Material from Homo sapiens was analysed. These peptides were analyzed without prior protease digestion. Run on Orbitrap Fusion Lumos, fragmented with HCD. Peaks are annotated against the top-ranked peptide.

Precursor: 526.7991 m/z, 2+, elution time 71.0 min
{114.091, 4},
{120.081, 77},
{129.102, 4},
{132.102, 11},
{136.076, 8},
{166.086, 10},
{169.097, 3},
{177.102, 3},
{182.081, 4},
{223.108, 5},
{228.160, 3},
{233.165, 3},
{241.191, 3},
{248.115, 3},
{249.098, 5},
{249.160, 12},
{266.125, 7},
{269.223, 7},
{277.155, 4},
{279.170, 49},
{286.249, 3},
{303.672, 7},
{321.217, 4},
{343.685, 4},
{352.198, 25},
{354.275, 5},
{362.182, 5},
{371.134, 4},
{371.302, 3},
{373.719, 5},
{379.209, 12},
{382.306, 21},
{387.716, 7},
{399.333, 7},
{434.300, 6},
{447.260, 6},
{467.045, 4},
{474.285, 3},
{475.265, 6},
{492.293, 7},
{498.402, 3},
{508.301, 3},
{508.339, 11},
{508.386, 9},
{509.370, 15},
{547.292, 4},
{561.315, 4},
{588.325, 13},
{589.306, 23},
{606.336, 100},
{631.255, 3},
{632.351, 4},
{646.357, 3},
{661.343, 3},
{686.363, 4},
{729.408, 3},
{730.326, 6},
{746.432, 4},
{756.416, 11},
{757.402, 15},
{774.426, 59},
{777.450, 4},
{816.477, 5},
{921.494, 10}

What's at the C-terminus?
Leucine or isoleucine [L/I].

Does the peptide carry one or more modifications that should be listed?
No, none.

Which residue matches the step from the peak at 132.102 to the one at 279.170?
It works out to 147.068, which fits phenylalanine (F) (residue mass 147.068).

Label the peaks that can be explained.
132.102 y1
279.170 y2
447.260 y4
266.125 b2
379.209 b3
492.293 b4
606.336 b5
303.672 b5 2+
352.198 b6 2+
774.426 b7
387.716 b7 2+
921.494 b8
114.091 y1-H2O
248.115 b2-H2O
249.098 b2-NH3
362.182 b3-NH3
474.285 b4-H2O
475.265 b4-NH3
588.325 b5-H2O
589.306 b5-NH3
686.363 b6-NH3
343.685 b6-NH3 2+
756.416 b7-H2O
757.402 b7-NH3
746.432 a7
169.097 int(PA)
120.081 imm F

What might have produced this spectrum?
QHILNPAFL
Match confidence: 99%
Alternative assignments: nothing close